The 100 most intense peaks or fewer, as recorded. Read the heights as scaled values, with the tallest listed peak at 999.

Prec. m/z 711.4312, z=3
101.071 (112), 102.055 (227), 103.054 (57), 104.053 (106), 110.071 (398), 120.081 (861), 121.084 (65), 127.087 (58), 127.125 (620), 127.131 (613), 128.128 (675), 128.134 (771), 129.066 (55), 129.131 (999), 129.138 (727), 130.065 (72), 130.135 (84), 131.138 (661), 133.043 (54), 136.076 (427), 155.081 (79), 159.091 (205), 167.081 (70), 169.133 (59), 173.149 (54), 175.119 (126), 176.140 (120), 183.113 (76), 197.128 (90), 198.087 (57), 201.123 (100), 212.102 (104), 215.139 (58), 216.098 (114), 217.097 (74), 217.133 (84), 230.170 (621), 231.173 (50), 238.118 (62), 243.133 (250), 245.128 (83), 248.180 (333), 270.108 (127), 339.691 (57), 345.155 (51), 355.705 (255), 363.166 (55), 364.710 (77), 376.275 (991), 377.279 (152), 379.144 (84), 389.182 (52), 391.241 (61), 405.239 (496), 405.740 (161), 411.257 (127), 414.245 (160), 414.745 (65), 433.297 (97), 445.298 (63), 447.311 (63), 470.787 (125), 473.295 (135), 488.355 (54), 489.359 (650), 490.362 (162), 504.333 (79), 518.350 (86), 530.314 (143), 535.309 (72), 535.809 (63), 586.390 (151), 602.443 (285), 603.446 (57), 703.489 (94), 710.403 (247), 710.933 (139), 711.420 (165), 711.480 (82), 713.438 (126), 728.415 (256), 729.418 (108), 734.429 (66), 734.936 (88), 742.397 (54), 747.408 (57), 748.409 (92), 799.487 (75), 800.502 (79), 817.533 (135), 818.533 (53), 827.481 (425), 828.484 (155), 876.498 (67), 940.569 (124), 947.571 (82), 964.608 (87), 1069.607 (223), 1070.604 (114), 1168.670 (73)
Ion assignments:
376.275	y1
489.359	y2
602.443	y3
703.489	y4
817.533	y5
964.608	y6
473.295	b3
530.314	b4
728.415	b6
827.481	b7
940.569	b8
1069.607	b9
1168.670	b10
800.502	y5-NH3
947.571	y6-NH3
445.298	a3
799.487	a7
345.155	int. FNT-H2O
363.166	int. FNT
411.257	int. PTVL
102.055	imm. E
120.081	imm. F
230.170	whole tag
127.125	tag reporter
127.131	tag reporter
128.128	tag reporter
128.134	tag reporter
129.131	tag reporter
129.138	tag reporter
130.135	tag reporter
131.138	tag reporter
121.084	imm. F isotope
231.173	whole tag isotope
377.279	y1 isotope
490.362	y2 isotope
603.446	y3 isotope
729.418	b6 isotope
818.533	y5 isotope
828.484	b7 isotope
1070.604	b9 isotope
Suggested sequence: (+229.16)-GSVGPTVLEVFNTLLK(+229.16) - 99%
Mods: a TMT 6/10/11-plex tag on the N-terminus and a TMT 6/10/11-plex tag on K16
Calculated mass: 2131.2658 Da
Precursor mass error: +2.8 ppm
Explained intensity: 63%
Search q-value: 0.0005
From protein: Protein EFR3 homolog A (EFR3A, A0A669EKT2)
Protein positions: 350-365
Taxon: Oreochromis niloticus
Neutral mass: 2131.272 Da

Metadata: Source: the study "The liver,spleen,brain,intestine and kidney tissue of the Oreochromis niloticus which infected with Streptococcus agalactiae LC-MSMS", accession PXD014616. Species sampled: Oreochromis niloticus niloticus. Proteins were subjected to digestion with trypsin. Fragmentation by HCD; spectra measured on Q Exactive.